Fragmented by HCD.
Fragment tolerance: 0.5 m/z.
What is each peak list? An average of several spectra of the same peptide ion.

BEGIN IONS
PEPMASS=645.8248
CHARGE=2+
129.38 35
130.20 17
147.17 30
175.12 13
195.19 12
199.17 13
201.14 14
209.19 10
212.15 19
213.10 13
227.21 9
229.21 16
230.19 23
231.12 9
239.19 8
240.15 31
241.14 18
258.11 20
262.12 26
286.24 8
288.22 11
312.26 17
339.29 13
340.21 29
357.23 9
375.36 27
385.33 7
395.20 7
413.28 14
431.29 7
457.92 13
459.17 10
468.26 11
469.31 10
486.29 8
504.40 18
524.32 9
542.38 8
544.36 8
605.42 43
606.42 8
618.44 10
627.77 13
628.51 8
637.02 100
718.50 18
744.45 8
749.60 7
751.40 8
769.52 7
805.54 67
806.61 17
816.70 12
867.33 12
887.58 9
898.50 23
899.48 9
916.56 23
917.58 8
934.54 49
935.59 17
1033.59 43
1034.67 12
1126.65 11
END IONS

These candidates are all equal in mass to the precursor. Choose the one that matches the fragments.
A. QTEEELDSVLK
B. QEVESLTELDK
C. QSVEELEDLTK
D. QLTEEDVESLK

Candidate B, QEVESLTELDK.

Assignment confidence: 0.99
Peak assignments: y(1) = 147.17, a(2) = 230.19, b(2)-H2O = 240.15, b(2) = 258.11, y(2) = 262.12, b(3)-H2O = 339.29, b(3)-NH3 = 340.21, b(3) = 357.23, y(3) = 375.36, b(4)-H2O = 468.26, b(4) = 486.29, y(4) = 504.40, y(5) = 605.42, y(5) iso1 = 606.42, prec-H2O^2 = 637.02, y(6) = 718.50, b(7)-H2O = 769.52, y(7) = 805.54, y(7) iso1 = 806.61, b(8)-H2O = 898.50, b(8) = 916.56, y(8) = 934.54, y(8) iso1 = 935.59, y(9) = 1033.59, y(9) iso1 = 1034.67, b(10)-H2O = 1126.65